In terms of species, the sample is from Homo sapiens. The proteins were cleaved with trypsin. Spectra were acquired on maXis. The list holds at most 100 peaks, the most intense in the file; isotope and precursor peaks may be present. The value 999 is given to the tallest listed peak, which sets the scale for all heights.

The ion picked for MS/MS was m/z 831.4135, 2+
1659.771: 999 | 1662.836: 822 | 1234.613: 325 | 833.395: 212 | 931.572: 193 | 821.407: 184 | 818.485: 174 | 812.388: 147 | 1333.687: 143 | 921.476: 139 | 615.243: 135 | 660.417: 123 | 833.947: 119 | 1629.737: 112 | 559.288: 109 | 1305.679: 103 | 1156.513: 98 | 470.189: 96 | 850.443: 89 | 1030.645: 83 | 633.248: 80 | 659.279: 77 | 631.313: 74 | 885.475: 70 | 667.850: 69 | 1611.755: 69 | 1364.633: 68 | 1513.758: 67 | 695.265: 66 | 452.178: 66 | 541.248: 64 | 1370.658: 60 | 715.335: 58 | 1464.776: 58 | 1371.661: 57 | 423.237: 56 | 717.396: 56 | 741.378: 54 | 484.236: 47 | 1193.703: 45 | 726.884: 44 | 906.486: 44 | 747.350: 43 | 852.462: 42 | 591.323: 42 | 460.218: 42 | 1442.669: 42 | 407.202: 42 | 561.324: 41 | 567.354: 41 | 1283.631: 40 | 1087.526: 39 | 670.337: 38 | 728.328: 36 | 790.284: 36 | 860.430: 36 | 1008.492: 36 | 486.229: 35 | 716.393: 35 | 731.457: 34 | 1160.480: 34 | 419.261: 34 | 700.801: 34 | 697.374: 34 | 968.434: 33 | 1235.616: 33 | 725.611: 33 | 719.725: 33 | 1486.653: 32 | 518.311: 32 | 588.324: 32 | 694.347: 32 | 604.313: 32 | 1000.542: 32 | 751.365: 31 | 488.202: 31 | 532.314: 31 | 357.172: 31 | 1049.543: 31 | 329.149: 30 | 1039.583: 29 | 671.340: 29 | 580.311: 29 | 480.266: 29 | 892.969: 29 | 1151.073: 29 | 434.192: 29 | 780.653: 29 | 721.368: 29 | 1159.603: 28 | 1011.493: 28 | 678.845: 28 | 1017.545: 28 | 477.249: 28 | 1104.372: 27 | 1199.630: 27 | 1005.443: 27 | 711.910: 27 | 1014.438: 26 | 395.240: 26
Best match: YKPFSQVPTGEVFY, probability 0.60
Ions assigned:
329.149: y2
715.335: y6
812.388: y7
1370.658: y12
751.365: b6
850.443: b7
1234.613: b11
1333.687: b12
741.378: y13-NH3++
1305.679: a12
1235.616: b11 M+1
1371.661: y12 M+1